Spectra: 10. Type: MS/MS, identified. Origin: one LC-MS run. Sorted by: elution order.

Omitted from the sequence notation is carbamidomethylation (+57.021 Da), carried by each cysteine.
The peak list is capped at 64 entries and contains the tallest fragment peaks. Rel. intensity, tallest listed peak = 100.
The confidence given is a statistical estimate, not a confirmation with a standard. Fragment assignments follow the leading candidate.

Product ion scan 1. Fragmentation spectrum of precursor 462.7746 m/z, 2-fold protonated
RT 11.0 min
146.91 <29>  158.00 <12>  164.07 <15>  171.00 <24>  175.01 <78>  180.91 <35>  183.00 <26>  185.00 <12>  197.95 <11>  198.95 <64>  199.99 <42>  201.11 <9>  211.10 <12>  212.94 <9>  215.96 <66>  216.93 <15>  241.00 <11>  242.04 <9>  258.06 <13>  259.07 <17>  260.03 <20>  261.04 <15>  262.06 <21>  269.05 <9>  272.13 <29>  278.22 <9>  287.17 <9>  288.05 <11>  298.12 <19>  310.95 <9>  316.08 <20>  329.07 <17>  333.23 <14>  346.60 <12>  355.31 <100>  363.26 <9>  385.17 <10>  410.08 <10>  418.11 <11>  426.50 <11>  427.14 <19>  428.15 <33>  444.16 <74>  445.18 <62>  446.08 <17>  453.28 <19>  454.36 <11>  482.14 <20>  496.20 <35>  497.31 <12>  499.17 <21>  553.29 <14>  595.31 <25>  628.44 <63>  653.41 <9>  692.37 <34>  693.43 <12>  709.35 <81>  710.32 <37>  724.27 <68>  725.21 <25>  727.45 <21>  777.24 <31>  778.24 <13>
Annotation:
* 175.01 = y1
* 272.13 = y2
* 428.15 = y3
* 499.17 = y4
* 709.35 = y6
* 355.31 = y6++
* 215.96 = b2
* 158.00 = y1-NH3
* 482.14 = y4-NH3
* 595.31 = y5-NH3
* 197.95 = b2-H2O
* 198.95 = b2-NH3
* 710.32 = y6 M+1
Top candidate: SQPIARPR - 99%
Monoisotopic mass: 923.5301 Da; Matched intensity: 35%; Backbone bonds with an ion: 5 of 7; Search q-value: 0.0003; Protein: Respiratory nitrate reductase 1 beta chain (narH, P11349); Location: 120-127; Protein's organism: Escherichia coli

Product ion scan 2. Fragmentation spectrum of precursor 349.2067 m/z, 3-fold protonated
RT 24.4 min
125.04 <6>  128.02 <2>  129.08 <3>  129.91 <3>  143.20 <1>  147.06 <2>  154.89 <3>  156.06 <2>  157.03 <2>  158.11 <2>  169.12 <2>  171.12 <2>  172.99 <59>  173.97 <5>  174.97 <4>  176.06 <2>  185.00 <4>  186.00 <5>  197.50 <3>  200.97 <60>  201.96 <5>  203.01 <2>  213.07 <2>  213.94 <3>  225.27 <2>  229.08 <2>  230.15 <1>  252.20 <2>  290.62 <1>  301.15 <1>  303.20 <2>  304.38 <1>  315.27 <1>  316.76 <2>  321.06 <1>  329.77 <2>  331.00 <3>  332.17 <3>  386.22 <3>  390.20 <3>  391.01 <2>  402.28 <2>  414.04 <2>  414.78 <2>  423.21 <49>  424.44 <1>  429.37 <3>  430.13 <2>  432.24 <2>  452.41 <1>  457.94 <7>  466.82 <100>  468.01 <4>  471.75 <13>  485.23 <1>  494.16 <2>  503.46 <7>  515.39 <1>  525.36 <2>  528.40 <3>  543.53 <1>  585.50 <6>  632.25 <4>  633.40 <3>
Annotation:
* 390.20 = y3
* 632.25 = y5
* 423.21 = y7++
* 466.82 = y8++
* 200.97 = b2
* 414.04 = b4
* 172.99 = a2
Top candidate: ISNVELSKR - 99%
Monoisotopic mass: 1044.5928 Da; Matched intensity: 64%; Backbone bonds with an ion: 4 of 8; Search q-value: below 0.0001; Protein: Leucine-responsive regulatory protein (lrp, P0ACJ2); Location: 29-37; Protein's organism: Escherichia coli

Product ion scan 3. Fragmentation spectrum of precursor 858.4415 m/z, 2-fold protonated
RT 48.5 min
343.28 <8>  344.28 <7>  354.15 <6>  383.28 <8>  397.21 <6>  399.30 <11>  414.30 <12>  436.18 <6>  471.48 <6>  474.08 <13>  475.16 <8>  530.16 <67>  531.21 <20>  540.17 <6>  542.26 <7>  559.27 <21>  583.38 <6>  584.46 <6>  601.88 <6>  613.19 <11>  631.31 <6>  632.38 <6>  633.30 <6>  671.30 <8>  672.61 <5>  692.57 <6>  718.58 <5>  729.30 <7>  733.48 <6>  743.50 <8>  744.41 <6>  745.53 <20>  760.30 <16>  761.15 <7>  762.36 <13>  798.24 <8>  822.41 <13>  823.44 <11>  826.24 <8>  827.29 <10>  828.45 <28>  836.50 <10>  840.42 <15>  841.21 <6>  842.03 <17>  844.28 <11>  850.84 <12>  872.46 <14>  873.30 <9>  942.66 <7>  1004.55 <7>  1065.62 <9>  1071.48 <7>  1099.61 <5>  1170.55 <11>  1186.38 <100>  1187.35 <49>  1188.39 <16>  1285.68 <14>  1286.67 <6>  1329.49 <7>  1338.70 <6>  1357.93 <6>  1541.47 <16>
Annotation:
* 530.16 = y5
* 872.46 = y9
* 844.28 = b7
* 1071.48 = b10
* 1186.38 = b11
* 1285.68 = b12
* 1541.47 = b15
* 798.24 = y8-NH3
* 399.30 = y8-H2O++
* 397.21 = b3-NH3
* 826.24 = b7-H2O
* 827.29 = b7-NH3
* 1338.70 = b13-H2O
* 531.21 = y5 M+1
* 873.30 = y9 M+1
* 1187.35 = b11 M+1
* 1286.67 = b12 M+1
Top candidate: RQEVTTEGGLDVAGQR - 90%
Monoisotopic mass: 1714.8598 Da; Matched intensity: 45%; Backbone bonds with an ion: 5 of 15; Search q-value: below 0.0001; Protein: Pyridoxine 5'-phosphate synthase (pdxJ, P0A795); Location: 98-113; Protein's organism: Escherichia coli

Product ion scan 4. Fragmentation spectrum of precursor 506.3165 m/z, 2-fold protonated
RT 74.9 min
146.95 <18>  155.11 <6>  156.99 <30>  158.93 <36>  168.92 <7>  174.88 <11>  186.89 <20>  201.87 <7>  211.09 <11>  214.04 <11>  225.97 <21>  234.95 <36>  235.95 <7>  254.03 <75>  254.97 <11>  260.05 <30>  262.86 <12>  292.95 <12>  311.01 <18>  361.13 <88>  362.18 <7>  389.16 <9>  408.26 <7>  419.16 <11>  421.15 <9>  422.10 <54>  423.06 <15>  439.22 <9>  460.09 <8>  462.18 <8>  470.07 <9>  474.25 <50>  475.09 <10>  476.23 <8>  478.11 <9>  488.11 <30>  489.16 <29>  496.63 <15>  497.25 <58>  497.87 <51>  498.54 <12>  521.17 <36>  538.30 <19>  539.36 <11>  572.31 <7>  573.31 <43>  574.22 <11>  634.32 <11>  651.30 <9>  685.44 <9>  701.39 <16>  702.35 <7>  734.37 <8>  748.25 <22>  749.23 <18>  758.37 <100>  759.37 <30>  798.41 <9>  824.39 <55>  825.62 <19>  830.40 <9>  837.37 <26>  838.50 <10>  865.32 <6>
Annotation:
* 146.95 = y1
* 260.05 = y2
* 572.31 = y5
* 685.44 = y6
* 798.41 = y7
* 214.04 = b2
* 865.32 = b8
* 734.37 = b7-H2O
* 497.25 = p-H2O++
Top candidate: VNIINTPIK - 90%
Monoisotopic mass: 1010.6124 Da; Matched intensity: 11%; Backbone bonds with an ion: 5 of 8; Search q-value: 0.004; Protein: Probable L,D-transpeptidase YcfS (ycfS, P75954); Location: 238-246; Protein's organism: Escherichia coli

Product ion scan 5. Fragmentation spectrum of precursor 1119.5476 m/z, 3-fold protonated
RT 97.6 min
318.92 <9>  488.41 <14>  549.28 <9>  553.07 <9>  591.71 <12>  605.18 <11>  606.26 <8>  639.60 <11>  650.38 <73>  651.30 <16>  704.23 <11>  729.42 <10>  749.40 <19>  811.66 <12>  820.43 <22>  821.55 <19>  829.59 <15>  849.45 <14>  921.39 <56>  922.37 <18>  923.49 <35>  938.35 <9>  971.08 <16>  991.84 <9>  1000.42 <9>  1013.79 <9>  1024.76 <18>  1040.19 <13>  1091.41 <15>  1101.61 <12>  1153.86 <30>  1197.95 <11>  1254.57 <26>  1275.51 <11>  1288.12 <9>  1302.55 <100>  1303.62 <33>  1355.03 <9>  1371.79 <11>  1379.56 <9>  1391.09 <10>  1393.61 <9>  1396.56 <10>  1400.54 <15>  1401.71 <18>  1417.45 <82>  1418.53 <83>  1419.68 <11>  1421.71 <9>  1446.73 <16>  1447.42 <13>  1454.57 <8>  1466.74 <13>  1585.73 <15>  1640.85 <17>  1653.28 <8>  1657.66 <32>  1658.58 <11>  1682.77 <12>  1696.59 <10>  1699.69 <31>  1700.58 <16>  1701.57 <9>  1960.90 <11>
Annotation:
* 318.92 = y3
* 549.28 = y5
* 650.38 = y6
* 749.40 = y7
* 820.43 = y8
* 921.39 = y9
* 1091.41 = y11
* 1302.55 = y13
* 1446.73 = y15
* 1657.66 = y17
* 829.59 = y17++
* 923.49 = b8
* 1254.57 = b11
* 1417.45 = b12
* 1585.73 = b14
* 1699.69 = b15
* 1400.54 = b12-NH3
* 1682.77 = b15-NH3
* 651.30 = y6 M+1
* 922.37 = y9 M+1
* 1303.62 = y13 M+1
* 1418.53 = b12 M+1
* 1658.58 = y17 M+1
* 1700.58 = b15 M+1
Top candidate: YVDNFGKVTETYPANPNGSPNGITAVTTESGR - 99%
Monoisotopic mass: 3355.5957 Da; Matched intensity: 62%; Backbone bonds with an ion: 14 of 31; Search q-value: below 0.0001; Protein: Phosphoribosylformylglycinamidine synthase (purL, Q8XA46); Location: 1222-1253; Protein's organism: Escherichia coli

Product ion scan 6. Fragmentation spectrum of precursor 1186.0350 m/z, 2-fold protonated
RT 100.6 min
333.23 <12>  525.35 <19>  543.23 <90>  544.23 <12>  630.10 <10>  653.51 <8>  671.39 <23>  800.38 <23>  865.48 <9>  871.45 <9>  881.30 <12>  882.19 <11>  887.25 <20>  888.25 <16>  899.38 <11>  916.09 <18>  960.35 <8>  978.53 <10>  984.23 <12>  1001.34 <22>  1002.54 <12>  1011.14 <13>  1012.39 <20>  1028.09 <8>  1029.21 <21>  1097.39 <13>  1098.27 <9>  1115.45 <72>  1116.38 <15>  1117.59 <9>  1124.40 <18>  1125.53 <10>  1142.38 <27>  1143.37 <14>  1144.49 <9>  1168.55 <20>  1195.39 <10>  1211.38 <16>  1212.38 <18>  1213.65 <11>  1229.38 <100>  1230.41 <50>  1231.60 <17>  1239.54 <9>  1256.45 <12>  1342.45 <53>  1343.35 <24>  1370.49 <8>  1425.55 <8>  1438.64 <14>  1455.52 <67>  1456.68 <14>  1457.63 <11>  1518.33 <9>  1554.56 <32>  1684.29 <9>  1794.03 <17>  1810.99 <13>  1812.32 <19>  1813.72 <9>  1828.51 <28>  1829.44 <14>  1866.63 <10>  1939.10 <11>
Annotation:
* 543.23 = y4
* 1029.21 = y10
* 1230.41 = y12
* 1342.45 = b11
* 1828.51 = b17
* 1012.39 = y10-NH3
* 1212.38 = y12-H2O
* 1455.52 = y14-H2O
* 1124.40 = b9-NH3
* 544.23 = y4 M+1
* 1125.53 = b9-NH3 M+1
* 1231.60 = y12 M+1
* 1343.35 = b11 M+1
* 1456.68 = y14-H2O M+1
* 1829.44 = b17 M+1
Top candidate: FWAGYSWQDNSDGSGAVRPDR - 90%
Monoisotopic mass: 2370.0414 Da; Matched intensity: 36%; Backbone bonds with an ion: 3 of 20; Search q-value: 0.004; Protein: Alpha-2-macroglobulin (yfhM, P76578); Location: 737-757; Protein's organism: Escherichia coli

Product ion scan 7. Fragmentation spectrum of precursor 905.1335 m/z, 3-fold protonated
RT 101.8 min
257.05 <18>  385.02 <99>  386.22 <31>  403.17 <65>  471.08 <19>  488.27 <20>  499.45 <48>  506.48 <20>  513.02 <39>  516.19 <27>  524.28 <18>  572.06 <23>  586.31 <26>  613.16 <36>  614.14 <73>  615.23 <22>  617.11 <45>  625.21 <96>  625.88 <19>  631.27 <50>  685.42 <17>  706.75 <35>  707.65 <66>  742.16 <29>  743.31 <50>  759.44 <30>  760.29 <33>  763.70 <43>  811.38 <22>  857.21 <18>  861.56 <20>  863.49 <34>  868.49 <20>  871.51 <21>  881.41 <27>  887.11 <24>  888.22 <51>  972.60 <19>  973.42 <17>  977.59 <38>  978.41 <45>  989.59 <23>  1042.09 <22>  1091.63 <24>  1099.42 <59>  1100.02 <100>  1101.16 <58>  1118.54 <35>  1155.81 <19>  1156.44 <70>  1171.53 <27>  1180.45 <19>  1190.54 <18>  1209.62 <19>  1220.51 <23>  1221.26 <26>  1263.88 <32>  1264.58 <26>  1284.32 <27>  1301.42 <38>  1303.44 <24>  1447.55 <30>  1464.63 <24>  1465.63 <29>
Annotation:
* 385.02 = y3
* 513.02 = y4
* 625.21 = y10++
* 706.75 = y11++
* 763.70 = y12++
* 977.59 = y16++
* 1042.09 = y17++
* 1100.02 = y18++
* 1220.51 = y20++
* 1263.88 = y21++
* 403.17 = b3
* 516.19 = b4
* 631.27 = b5
* 760.29 = b6
* 888.22 = b7
* 1301.42 = b11
* 1464.63 = b12
* 613.16 = b5-H2O
* 742.16 = b6-H2O
* 1155.81 = y19++ or b19-H2O++
Top candidate: WSELDEQTQALYPQQNLRQPIR - 99%
Monoisotopic mass: 2712.3620 Da; Matched intensity: 40%; Backbone bonds with an ion: 12 of 21; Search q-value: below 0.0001; Protein: Riboflavin biosynthesis protein RibD (ribD, P25539); Location: 208-229; Protein's organism: Escherichia coli

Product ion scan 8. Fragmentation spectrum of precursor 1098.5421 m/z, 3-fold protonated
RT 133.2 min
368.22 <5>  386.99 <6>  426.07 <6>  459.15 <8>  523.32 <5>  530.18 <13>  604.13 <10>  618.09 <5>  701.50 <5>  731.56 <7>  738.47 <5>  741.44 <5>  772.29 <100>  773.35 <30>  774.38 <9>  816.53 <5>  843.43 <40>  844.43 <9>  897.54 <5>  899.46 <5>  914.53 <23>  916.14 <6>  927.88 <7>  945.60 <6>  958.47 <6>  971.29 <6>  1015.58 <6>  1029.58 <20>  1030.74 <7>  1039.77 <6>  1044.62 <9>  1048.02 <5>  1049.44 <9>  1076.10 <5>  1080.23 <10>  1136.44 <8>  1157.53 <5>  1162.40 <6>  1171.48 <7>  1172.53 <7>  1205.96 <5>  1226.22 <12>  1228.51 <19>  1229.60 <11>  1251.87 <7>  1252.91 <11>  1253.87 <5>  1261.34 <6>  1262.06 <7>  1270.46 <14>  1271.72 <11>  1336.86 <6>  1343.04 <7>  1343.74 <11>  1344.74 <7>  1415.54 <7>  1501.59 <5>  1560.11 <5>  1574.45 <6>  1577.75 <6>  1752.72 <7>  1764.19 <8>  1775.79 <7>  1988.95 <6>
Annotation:
* 604.13 = y5
* 772.29 = y7
* 843.43 = y8
* 914.53 = y9
* 1029.58 = y10
* 1171.48 = y12
* 1228.51 = y13
* 1343.74 = y14
* 1501.59 = y16
* 1044.62 = b11
* 1157.53 = b12
* 1270.46 = b13
* 1226.22 = b25++
* 1574.45 = b32++
* 899.46 = b9-NH3
* 1336.86 = b28-H2O++
* 1252.91 = b26-H2O++ or b13-H2O
* 773.35 = y7 M+1
* 844.43 = y8 M+1
* 1030.74 = y10 M+1
* 1229.60 = y13 M+1
* 1344.74 = y14 M+1
Top candidate: VSVGDKTQTGALIM[Oxidation]IFDSADGAADAAPAQAEEK - 90%
Monoisotopic mass: 3292.5769 Da; Matched intensity: 57%; Backbone bonds with an ion: 13 of 32; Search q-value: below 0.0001; Protein: Dihydrolipoyllysine-residue acetyltransferase component of pyruvate dehydrogenase complex (aceF, P06959); Location: 59-91; Protein's organism: Escherichia coli

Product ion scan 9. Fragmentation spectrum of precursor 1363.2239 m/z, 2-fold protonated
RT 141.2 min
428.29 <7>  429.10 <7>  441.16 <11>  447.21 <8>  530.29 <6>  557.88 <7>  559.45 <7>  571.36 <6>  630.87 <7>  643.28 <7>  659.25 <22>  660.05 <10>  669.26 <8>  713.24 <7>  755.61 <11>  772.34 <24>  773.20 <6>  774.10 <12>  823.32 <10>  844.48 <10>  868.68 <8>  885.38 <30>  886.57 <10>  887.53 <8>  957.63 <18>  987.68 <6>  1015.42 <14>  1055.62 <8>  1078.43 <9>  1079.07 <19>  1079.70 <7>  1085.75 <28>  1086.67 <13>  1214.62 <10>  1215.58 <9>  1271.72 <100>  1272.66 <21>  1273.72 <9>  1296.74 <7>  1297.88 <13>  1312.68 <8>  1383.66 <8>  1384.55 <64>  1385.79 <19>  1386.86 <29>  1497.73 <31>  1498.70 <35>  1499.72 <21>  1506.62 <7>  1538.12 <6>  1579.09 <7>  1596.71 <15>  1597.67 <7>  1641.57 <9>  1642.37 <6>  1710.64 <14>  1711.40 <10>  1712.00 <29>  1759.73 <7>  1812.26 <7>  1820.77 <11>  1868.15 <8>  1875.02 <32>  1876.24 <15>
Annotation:
* 844.48 = y8
* 957.63 = y9
* 1085.75 = y10
* 1214.62 = y11
* 1271.72 = y12
* 1384.55 = y13
* 1497.73 = y14
* 1596.71 = y15
* 1079.07 = y20++
* 441.16 = b4
* 1015.42 = b9
* 428.29 = y4-NH3
* 669.26 = y6-NH3
* 1086.67 = y10 M+1
* 1215.58 = y11 M+1
* 1272.66 = y12 M+1
* 1498.70 = y14 M+1
* 1597.67 = y15 M+1
Top candidate: [Gln->pyro-Glu]-QTDLEPGKYNVILGEQLASQLGVNR - 99%
Monoisotopic mass: 2724.4083 Da; Matched intensity: 44%; Backbone bonds with an ion: 11 of 24; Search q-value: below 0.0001; Protein: Lipoprotein-releasing system transmembrane protein LolC (lolC, P0ADC5); Location: 134-158; Protein's organism: Escherichia coli

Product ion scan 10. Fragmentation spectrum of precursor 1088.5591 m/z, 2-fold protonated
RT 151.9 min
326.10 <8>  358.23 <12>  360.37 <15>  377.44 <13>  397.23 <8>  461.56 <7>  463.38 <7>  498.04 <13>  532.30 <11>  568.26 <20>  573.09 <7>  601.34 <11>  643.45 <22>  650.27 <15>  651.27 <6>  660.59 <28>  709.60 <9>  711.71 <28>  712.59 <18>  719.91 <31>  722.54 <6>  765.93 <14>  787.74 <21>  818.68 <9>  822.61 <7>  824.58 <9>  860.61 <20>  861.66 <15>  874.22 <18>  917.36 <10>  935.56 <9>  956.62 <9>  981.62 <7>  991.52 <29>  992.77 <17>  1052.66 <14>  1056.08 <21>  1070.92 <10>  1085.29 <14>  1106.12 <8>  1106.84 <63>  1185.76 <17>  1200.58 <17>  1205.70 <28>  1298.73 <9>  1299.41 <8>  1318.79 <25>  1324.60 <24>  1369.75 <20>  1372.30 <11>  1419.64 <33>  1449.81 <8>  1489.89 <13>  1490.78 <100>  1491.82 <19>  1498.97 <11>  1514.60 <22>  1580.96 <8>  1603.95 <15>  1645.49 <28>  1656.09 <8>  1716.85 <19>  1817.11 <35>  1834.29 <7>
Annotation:
* 360.37 = y3
* 461.56 = y4
* 532.30 = y5
* 660.59 = y6
* 860.61 = y8
* 991.52 = y9
* 1106.84 = y10
* 1205.70 = y11
* 1318.79 = y12
* 1419.64 = y13
* 1490.78 = y14
* 1603.95 = y15
* 1834.29 = y17
* 1070.92 = b10
* 1185.76 = b11
* 1817.11 = b17
* 643.45 = y6-NH3
* 1052.66 = b10-H2O
* 1298.73 = b12-H2O
* 1369.75 = b13-H2O
* 1498.97 = b14-H2O
* 1491.82 = y14 M+1
Top candidate: QTIETIATLVDMAEQATGQR - 99%
Monoisotopic mass: 2175.0841 Da; Matched intensity: 49%; Backbone bonds with an ion: 13 of 19; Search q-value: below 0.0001; Protein: Fructokinase (mak, P23917); Location: 38-57; Protein's organism: Escherichia coli

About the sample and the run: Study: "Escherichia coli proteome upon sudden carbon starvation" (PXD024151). The sample was sourced from Escherichia coli. Sample conditions: material: cells. The sample was digested using trypsin. Note that the data were acquired on LTQ Orbitrap Elite with CID fragmentation. The fragment scans are low resolution (about ±0.5 m/z).